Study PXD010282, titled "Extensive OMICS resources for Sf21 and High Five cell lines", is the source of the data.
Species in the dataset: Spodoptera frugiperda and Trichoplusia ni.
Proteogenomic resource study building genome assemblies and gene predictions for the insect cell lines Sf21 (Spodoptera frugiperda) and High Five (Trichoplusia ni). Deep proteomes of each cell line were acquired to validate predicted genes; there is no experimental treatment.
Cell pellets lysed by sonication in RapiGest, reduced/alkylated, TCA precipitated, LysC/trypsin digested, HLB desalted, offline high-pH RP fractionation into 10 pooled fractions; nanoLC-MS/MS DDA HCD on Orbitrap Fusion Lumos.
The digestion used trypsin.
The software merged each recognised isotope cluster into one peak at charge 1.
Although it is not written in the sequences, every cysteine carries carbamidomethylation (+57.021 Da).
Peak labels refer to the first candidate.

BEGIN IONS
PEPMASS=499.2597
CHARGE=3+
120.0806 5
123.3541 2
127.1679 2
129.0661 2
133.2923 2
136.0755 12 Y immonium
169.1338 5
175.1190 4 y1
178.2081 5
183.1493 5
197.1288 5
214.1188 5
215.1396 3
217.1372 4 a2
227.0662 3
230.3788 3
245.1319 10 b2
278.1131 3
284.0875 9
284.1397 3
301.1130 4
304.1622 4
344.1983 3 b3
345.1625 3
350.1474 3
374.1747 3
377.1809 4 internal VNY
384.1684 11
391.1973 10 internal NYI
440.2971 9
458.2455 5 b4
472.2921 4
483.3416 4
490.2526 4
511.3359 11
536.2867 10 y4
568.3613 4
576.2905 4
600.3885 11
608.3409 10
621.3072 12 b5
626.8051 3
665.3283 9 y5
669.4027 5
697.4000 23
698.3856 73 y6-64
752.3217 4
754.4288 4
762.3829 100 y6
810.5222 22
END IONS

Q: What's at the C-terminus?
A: R, that is, arginine.

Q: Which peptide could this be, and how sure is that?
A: LMVNYIPELM[Oxidation]TR, probability 0.99

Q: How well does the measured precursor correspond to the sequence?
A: The calculated m/z equals 499.2598; accordingly, the error equals -0.1 ppm.

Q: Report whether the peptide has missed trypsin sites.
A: There are none.

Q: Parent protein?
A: ELAV-like protein 1 (LOC118267437, A0A9R0EJ76, Spodoptera frugiperda), residues 21 to 32 (other genes whose proteins hold it: 2).